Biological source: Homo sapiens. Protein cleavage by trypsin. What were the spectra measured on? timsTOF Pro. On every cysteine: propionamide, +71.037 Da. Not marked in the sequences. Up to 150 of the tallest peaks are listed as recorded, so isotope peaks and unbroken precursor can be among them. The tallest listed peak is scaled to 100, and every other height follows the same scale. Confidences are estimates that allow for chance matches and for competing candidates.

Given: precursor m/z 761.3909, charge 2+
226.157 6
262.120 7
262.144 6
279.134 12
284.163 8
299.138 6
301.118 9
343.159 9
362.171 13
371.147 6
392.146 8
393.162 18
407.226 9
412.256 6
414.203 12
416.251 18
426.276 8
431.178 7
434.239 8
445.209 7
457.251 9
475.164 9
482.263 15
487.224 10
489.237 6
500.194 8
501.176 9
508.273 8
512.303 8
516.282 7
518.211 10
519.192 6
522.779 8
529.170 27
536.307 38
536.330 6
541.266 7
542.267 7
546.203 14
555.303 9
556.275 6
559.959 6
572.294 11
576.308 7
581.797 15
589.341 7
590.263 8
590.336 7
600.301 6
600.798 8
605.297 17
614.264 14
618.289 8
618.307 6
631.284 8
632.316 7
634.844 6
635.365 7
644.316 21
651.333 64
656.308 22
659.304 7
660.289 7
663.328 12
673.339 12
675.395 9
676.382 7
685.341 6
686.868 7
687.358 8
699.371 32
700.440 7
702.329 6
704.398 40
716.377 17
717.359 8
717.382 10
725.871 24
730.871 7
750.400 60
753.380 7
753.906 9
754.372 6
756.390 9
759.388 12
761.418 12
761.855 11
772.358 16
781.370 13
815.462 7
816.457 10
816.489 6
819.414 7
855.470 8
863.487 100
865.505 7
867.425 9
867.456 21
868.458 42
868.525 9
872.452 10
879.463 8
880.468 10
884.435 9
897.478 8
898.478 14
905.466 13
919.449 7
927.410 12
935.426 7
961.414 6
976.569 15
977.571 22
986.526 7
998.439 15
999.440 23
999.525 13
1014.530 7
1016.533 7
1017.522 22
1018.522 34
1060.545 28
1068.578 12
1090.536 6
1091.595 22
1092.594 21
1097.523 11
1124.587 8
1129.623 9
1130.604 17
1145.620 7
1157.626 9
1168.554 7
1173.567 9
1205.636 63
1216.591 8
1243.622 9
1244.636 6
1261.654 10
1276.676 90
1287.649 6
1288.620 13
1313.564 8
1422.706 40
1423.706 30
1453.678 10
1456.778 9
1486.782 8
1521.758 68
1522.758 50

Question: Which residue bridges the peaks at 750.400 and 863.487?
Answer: Gap of 113.087 observed, consistent with residue mass 113.084 for leucine or isoleucine (L/I).

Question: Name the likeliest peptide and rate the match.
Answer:
#1 ACANDLLVDEFLK - almost certain

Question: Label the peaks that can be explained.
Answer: 343.159: internal NDL | 392.146: internal DEF | 529.170: b5-NH3+ | 536.307: y4+ | 651.333: y5+ | 717.359: y12-NH3++ | 725.871: y12++ | 750.400: y6+ | 772.358: b7+ | 863.487: y7+ | 976.569: y8+ | 1091.595: y9+ | 1092.594: y9+ 13C | 1205.636: y10+ | 1276.676: y11+ | 1521.758: p+ | 1522.758: p+ 13C

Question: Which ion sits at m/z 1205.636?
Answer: The annotation at m/z 1205.636 is y10+, which stands for the last 10 residues (NDLLVDEFLK), charge 1+.

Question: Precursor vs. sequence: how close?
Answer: The computed m/z is 761.3845; the error is therefore +8.4 ppm.

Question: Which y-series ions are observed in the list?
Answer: y4, y5, y6, y7, y8, y9, y10, y11 and y12.

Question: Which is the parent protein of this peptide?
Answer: Mitogen-activated protein kinase kinase kinase 5 (MAP3K5, Q99683), residues 927 to 939.